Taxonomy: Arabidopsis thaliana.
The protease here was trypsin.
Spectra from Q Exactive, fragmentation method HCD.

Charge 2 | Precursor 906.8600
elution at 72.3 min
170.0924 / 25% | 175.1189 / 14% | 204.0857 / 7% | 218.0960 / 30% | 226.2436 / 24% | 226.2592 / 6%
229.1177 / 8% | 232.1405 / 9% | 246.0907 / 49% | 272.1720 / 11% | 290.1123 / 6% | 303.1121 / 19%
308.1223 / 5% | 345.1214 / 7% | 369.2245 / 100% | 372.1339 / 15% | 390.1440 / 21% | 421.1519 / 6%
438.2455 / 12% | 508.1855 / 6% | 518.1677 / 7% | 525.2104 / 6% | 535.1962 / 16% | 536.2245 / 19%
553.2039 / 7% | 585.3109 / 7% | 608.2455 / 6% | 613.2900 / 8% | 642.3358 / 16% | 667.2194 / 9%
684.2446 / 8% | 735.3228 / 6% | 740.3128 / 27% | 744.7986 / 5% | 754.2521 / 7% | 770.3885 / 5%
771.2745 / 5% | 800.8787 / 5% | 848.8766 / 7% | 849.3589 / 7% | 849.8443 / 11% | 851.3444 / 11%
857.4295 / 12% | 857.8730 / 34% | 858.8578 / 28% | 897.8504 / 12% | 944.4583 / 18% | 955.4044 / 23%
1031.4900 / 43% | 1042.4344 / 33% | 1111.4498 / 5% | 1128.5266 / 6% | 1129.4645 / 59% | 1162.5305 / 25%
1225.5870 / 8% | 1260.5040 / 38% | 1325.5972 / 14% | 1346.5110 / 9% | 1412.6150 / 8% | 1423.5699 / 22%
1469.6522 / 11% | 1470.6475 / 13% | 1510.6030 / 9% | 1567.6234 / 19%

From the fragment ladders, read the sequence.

With m/z 906.8600 and charge 2+, the precursor has a neutral mass of 1811.705 Da.

Take water plus a proton (19.018) as the start and read the y series from the C-terminus:
y1 175.1189: +156.1011 = R
y2 272.1720: +97.0531 = P
y3 369.2245: +97.0525 = P
y4 536.2245: +167.0000 = S(+79.97)
y6 740.3128: +204.0883 = a mass that would fit F + G
y8 955.4044: +215.0916 = a mass that would fit N + T, or Q + S
y9 1042.4344: +87.0300 = S
y10 1129.4645: +87.0301 = S
y11 1260.5040: +131.0395 = M
y12 1423.5699: +163.0659 = Y
y13 1510.6030: +87.0331 = S
y14 1567.6234: +57.0204 = G
End of the y ladder to MH+: 245.09 = a mass that would fit M + N

b ladder from the N-terminus, baseline proton = 1.007:
b2 246.0907: +245.0834 = a mass that would fit M + N
b3 303.1121: +57.0214 = G
b4 390.1440: +87.0319 = S
b5 553.2039: +163.0599 = Y
b6 684.2446: +131.0407 = M
b7 771.2745: +87.0299 = S

Result: [gap 245.0834]GSYMSS[gap 215.0916][gap 204.0883]S(ph)PPR, incomplete where a mass is shown.

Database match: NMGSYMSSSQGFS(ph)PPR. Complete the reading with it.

The gap of 245.0834 is NM, calculated 245.083.
The gap of 215.0916 is SQ, calculated 215.091.
The gap of 204.0883 is GF, calculated 204.090.
Whole peptide: calculated 1811.701 Da, measured 1811.705.

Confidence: near certain, 99%
Labelled peaks: 175.1189 y1 | 218.0960 a2 | 246.0907 b2 | 272.1720 y2 | 290.1123 internal GSY-H2O | 303.1121 b3 | 308.1223 internal GSY | 369.2245 y3 | 372.1339 b4-H2O | 390.1440 b4 | 438.2455 y4-H3PO4 | 525.2104 a5 | 535.1962 b5-H2O | 536.2245 y4 | 553.2039 b5 | 585.3109 y5-H3PO4 | 642.3358 y6-H3PO4 | 667.2194 b6-NH3 | 684.2446 b6 | 735.3228 y14-H3PO4^2 | 740.3128 y6 | 754.2521 b7-NH3 | 770.3885 y7-H3PO4 | 771.2745 b7 | 851.3444 y7-NH3 | 857.4295 y8-H3PO4 | 857.8730 parent-H3PO4^2 | 897.8504 parent-H2O^2 | 944.4583 y9-H3PO4 | 955.4044 y8 | 1031.4900 y10-H3PO4 | 1042.4344 y9 | 1111.4498 y10-H2O | 1129.4645 y10 | 1162.5305 y11-H3PO4 | 1260.5040 y11 | 1325.5972 y12-H3PO4 | 1346.5110 b13-H3PO4 | 1412.6150 y13-H3PO4 | 1423.5699 y12 | 1469.6522 y14-H3PO4 | 1470.6475 y14-H3PO4 M+1 | 1510.6030 y13 | 1567.6234 y14